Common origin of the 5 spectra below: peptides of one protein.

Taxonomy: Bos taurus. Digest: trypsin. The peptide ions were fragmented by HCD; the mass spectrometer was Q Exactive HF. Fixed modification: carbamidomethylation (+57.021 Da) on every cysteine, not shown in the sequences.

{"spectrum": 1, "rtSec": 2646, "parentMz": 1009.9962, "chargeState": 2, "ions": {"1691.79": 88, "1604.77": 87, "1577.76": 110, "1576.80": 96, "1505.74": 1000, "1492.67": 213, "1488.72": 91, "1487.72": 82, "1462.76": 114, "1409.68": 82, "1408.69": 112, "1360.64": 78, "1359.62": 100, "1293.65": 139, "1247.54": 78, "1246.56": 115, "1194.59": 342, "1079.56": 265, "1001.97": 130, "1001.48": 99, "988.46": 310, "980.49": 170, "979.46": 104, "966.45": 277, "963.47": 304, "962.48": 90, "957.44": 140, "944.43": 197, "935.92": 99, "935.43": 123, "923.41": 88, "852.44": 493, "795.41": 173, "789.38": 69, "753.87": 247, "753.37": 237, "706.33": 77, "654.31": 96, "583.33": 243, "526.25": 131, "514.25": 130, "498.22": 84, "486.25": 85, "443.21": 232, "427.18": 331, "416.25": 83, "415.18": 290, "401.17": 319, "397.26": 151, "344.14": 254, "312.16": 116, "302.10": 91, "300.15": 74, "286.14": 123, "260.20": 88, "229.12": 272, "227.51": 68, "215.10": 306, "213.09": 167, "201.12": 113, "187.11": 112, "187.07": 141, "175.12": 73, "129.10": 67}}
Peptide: VDIDAPDVDVQGPDWHLK (very strong)
Fragment ions:
m/z 260.20: y(2) +LK
m/z 397.26: y(3) +H
m/z 583.33: y(4) +W
m/z 795.41: y(6) +PD
m/z 852.44: y(7) +G
m/z 980.49: y(8) +Q
m/z 1079.56: y(9) +V
m/z 1194.59: y(10) +D
m/z 1293.65: y(11) +V
m/z 1408.69: y(12) +D
m/z 1505.74: y(13) +P
m/z 753.37: y(13)^2
m/z 1691.79: y(15) +DA
m/z 215.10: b(2) +VD
m/z 443.21: b(4) +ID
m/z 514.25: b(5) +A
m/z 129.10: y(1)-H2O
m/z 962.48: y(8)-H2O
m/z 963.47: y(8)-NH3
m/z 1487.72: y(13)-H2O
m/z 1488.72: y(13)-NH3
m/z 187.11: a(2)
m/z 486.25: a(5)
m/z 1001.48: parent-NH3^2
m/z 187.07: internal DA
m/z 201.12: internal DI-CO
m/z 213.09: internal PD
m/z 229.12: internal DI
m/z 300.15: internal IDA
m/z 312.16: internal PDV
m/z 344.14: internal DID
m/z 415.18: internal DIDA
m/z 427.18: internal PDVD
m/z 526.25: internal PDVDV
m/z 654.31: internal PDVDVQ
m/z 753.87: y(13)^2 iso1

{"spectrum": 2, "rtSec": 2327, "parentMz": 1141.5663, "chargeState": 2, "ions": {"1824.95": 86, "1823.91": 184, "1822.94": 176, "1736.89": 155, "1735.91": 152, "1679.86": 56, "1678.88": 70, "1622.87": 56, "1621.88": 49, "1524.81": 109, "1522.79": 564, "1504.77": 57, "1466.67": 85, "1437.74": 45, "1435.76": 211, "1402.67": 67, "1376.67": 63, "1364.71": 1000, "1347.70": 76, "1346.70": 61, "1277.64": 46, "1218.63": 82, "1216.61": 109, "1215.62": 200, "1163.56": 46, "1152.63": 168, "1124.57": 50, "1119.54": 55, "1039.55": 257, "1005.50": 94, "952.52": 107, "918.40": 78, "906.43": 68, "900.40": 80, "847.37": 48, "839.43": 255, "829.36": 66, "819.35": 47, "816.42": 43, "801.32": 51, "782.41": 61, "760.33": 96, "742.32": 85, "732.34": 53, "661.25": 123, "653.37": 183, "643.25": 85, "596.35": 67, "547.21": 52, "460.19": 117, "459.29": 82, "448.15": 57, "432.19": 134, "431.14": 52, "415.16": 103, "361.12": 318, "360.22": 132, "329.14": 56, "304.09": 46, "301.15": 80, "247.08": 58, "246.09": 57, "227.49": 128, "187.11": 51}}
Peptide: GGMDVSGGVSAPDISLGEGHVNVK (strong)
Fragment ions:
m/z 360.22: y(3) +NVK
m/z 459.29: y(4) +V
m/z 596.35: y(5) +H
m/z 653.37: y(6) +G
m/z 782.41: y(7) +E
m/z 839.43: y(8) +G
m/z 952.52: y(9) +L
m/z 1039.55: y(10) +S
m/z 1152.63: y(11) +I
m/z 1364.71: y(13) +PD
m/z 1435.76: y(14) +A
m/z 1522.79: y(15) +S
m/z 1621.88: y(16) +V
m/z 1678.88: y(17) +G
m/z 1735.91: y(18) +G
m/z 1822.94: y(19) +S
m/z 246.09: b(3) +GGM
m/z 361.12: b(4) +D
m/z 460.19: b(5) +V
m/z 547.21: b(6) +S
m/z 661.25: b(8) +GG
m/z 760.33: b(9) +V
m/z 847.37: b(10) +S
m/z 918.40: b(11) +A
m/z 1346.70: y(13)-H2O
m/z 1347.70: y(13)-NH3
m/z 1504.77: y(15)-H2O
m/z 643.25: b(8)-H2O
m/z 742.32: b(9)-H2O
m/z 829.36: b(10)-H2O
m/z 900.40: b(11)-H2O
m/z 432.19: a(5)
m/z 187.11: internal VS
m/z 247.08: internal MD
m/z 301.15: internal VSGG
m/z 304.09: internal GMD
m/z 1622.87: y(16) iso1

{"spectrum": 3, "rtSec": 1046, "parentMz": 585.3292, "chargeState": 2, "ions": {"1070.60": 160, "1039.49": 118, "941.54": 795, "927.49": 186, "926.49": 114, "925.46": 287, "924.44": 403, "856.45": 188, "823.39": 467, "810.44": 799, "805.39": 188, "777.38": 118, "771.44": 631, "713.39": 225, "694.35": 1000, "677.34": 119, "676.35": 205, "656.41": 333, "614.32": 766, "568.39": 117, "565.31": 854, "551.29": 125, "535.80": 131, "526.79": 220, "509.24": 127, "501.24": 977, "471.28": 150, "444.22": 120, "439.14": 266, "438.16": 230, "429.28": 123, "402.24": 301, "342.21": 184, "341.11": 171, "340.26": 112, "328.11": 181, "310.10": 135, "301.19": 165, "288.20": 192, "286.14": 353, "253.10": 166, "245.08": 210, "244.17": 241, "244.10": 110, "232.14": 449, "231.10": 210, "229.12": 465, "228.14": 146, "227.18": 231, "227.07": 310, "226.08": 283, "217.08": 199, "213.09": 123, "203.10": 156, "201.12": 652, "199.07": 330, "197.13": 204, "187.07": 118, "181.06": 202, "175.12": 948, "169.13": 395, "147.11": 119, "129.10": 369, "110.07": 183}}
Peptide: VEGLDGGLKGPK (very strong)
Fragment ions:
m/z 147.11: y(1) +K
m/z 244.17: y(2) +P
m/z 301.19: y(3) +G
m/z 429.28: y(4) +K
m/z 656.41: y(7) +GGL
m/z 771.44: y(8) +D
m/z 941.54: y(10) +GL
m/z 471.28: y(10)^2
m/z 1070.60: y(11) +E
m/z 535.80: y(11)^2
m/z 286.14: b(3) +VEG
m/z 926.49: b(10)
m/z 129.10: y(1)-H2O
m/z 526.79: y(11)-H2O^2
m/z 201.12: a(2)
Probable co-eluting peptide: EDTEEYNLR, charge 2, m/z 584.76; its peaks: y(1) 175.12, b(2) 245.08, y(2) 288.20, y(3) 402.24, y(4) 565.31, y(5) 694.35, y(6) 823.39

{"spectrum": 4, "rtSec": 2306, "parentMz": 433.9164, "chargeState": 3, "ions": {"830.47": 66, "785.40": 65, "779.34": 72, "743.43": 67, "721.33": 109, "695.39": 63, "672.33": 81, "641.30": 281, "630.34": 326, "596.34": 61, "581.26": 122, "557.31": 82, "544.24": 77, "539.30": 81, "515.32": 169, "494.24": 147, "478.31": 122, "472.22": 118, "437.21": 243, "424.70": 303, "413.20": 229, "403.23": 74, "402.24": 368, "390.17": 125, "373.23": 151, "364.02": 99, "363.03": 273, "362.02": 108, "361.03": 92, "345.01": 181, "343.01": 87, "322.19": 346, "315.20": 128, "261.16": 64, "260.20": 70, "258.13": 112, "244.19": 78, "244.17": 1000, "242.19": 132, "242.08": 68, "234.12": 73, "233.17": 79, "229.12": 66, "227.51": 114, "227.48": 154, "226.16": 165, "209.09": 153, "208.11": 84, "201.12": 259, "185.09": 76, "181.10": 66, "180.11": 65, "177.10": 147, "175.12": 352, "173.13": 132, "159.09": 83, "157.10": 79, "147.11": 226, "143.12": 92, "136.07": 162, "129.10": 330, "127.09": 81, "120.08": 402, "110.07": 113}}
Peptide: LKMPSLDISAPK (very strong)
Fragment ions:
m/z 147.11: y(1) +K
m/z 244.17: y(2) +P
m/z 315.20: y(3) +A
m/z 402.24: y(4) +S
m/z 515.32: y(5) +I
m/z 630.34: y(6) +D
m/z 743.43: y(7) +L
m/z 830.47: y(8) +S
m/z 242.19: b(2) +LK
m/z 373.23: b(3) +M
m/z 557.31: b(5) +PS
m/z 129.10: y(1)-H2O
m/z 226.16: y(2)-H2O
m/z 539.30: b(5)-H2O
m/z 413.20: internal PSLD

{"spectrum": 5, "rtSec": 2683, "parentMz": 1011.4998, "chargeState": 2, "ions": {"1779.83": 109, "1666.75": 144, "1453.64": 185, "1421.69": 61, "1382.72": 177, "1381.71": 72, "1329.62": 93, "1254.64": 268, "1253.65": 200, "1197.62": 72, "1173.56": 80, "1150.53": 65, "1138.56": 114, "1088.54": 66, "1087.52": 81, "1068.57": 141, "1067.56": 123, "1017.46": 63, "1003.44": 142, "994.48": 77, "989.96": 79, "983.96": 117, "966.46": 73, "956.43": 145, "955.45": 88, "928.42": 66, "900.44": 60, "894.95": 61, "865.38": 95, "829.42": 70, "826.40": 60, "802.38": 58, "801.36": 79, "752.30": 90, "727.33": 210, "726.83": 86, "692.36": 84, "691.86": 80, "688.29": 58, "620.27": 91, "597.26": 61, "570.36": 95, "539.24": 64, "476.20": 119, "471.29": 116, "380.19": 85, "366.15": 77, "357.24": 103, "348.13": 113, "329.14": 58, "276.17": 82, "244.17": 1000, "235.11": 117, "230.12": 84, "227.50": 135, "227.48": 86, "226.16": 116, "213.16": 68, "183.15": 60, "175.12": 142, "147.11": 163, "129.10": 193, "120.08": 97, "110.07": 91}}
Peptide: FSMAGFKGEGPEVDVNLPK (very strong)
Fragment ions:
m/z 147.11: y(1) +K
m/z 244.17: y(2) +P
m/z 357.24: y(3) +L
m/z 471.29: y(4) +N
m/z 570.36: y(5) +V
m/z 1067.56: y(10)
m/z 1253.65: y(12) +GE
m/z 1381.71: y(13) +K
m/z 235.11: b(2) +FS
m/z 366.15: b(3) +M
m/z 826.40: b(8)
m/z 955.45: b(9) +E
m/z 726.83: b(14)^2
m/z 129.10: y(1)-H2O
m/z 348.13: b(3)-H2O
m/z 476.20: b(5)-H2O
m/z 329.14: internal DVN
m/z 120.08: imm(F)
m/z 1068.57: y(10) iso1

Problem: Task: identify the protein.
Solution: AHNAK nucleoprotein (AHNAK, A0A3Q1NE82).